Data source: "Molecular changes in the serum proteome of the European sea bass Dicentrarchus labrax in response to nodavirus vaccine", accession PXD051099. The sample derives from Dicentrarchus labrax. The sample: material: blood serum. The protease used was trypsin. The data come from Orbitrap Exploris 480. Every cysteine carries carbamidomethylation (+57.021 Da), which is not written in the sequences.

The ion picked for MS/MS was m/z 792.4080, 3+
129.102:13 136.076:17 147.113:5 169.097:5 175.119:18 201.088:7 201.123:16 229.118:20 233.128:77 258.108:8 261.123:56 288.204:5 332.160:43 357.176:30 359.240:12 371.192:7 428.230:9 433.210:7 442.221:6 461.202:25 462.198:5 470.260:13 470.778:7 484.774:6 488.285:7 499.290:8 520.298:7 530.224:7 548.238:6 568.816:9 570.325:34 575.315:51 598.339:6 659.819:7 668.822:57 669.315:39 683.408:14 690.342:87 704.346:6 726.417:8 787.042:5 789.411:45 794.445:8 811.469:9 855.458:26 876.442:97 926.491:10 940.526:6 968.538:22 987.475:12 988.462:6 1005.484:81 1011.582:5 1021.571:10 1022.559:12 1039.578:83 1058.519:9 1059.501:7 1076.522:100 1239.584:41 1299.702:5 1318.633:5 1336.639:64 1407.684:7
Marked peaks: 175.12: y1 +R, 288.20: y2 +L, 359.24: y3 +A, 488.29: y4 +E, 575.32: y5 +S, 690.34: y6 +D, 789.41: y7 +V, 876.44: y8 +S, 1005.48: y9 +E, 1076.52: y10 +A, 1239.58: y11 +Y, 1336.64: y12 +P, 668.82: y12++, 1407.68: y13 +A, 704.35: y13++, 229.12: b2 +VE, 357.18: b3 +Q, 470.26: b4 +L, 726.42: b6 +KQ, 855.46: b7 +E, 428.23: b7++, 968.54: b8 +L, 484.77: b8++, 1039.58: b9 +A, 520.30: b9++, 568.82: b10++ +P, 1299.70: b11 +Y, 987.48: y9-H2O, 988.46: y9-NH3, 1058.52: y10-H2O, 1059.50: y10-NH3, 1318.63: y12-H2O, 659.82: y12-H2O++, 1021.57: b9-H2O, 1022.56: b9-NH3, 201.12: a2, 1011.58: a9, 169.10: internal-AP, 201.09: internal-AE, 233.13: internal-PY-CO, 258.11: internal-EQ, 261.12: internal-PY, 332.16: internal-APY, 371.19: internal-EQL, 461.20: internal-PYAE, 499.29: internal-EQLK, 548.24: internal-PYAES, 136.08: imm(Y)
Peptide matches:
* VEQLKQELAPYAESVDSEALR (0.99)
Chemical formula: C103H167N27O37
Monoisotopic mass: 2374.2016 Da
Error: +0.2 ppm
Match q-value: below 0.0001
Precursor neutral mass: 2374.202 Da
Stretches of unproven order: V1-E2, K5-Q6